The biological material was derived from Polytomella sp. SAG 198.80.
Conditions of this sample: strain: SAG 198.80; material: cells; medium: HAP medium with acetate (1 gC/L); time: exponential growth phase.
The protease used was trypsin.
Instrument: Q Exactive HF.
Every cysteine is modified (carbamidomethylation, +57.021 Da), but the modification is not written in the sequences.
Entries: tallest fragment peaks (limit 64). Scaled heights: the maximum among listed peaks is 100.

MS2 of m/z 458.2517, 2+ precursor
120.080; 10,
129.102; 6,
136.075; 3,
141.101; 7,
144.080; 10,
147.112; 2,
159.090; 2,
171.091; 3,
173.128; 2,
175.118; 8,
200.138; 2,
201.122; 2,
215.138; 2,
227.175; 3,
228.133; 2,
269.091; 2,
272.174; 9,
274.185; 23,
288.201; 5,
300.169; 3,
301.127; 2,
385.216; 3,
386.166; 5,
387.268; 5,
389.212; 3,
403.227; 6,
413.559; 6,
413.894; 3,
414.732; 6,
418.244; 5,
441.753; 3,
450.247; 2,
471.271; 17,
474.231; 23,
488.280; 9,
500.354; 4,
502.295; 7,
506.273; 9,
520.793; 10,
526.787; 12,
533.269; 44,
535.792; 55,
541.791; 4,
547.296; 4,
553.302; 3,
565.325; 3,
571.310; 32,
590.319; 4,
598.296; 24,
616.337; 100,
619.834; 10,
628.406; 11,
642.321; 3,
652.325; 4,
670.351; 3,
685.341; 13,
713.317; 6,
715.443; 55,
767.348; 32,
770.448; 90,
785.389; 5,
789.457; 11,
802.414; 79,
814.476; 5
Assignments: 175.118 (y1 +R), 274.185 (y2 +V), 389.212 (y3 +D), 502.295 (y4 +L), 616.337 (y5 +N), 802.414 (y6 +W), 300.169 (b2 +IW), 642.321 (b5 +NLD), 785.389 (y6-NH3), 272.174 (a2), 159.090 (W immonium)
Proposed sequence: IWNLDVR (99%)
Calculated monoisotopic mass: 914.4974 Da; Intensity explained: 29%; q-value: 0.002; Measured neutral mass: 914.489 Da